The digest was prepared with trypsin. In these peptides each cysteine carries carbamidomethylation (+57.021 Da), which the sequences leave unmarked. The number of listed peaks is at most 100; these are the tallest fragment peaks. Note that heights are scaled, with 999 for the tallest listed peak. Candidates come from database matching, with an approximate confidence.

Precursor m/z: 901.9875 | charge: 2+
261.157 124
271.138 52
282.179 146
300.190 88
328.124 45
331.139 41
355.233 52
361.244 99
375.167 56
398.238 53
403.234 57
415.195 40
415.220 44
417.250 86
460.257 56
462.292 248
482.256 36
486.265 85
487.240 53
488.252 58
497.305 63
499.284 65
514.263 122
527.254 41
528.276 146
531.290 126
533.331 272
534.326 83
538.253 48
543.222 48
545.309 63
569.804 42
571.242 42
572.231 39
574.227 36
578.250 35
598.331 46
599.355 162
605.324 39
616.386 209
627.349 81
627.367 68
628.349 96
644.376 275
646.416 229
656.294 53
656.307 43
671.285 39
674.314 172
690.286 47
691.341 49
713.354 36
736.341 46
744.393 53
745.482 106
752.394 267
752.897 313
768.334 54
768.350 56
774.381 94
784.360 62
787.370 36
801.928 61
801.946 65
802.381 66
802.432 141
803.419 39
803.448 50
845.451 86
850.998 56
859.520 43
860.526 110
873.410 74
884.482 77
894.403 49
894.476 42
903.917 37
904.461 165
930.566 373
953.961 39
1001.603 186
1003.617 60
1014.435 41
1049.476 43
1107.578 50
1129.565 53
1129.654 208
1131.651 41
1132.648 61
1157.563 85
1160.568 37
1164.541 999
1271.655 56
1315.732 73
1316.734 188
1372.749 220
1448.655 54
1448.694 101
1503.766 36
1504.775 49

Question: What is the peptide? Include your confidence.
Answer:
  ISVMGGEQAANVLATITK (almost certain, 99%)

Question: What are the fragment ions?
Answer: 271.138 = internal-QAA, 282.179 = b3-H2O, 300.190 = b3, 361.244 = y3, 375.167 = internal-SVMG, 398.238 = internal-ANVL, 460.257 = a5, 462.292 = y4, 488.252 = b5, 527.254 = b6-H2O, 533.331 = y5, 646.416 = y6, 656.307 = b7-H2O, 674.314 = b7, 745.482 = y7, 752.394 = y15++, 752.897 = y15++ 13C, 774.381 = a8, 784.360 = b8-H2O, 801.928 = y16++, 802.381 = b8, 845.451 = y17++, 859.520 = y8, 873.410 = b9, 930.566 = y9, 1001.603 = y10, 1129.565 = a12, 1129.654 = y11, 1157.563 = b12, 1315.732 = y13, 1372.749 = y14, 1503.766 = y15, 1504.775 = y15 13C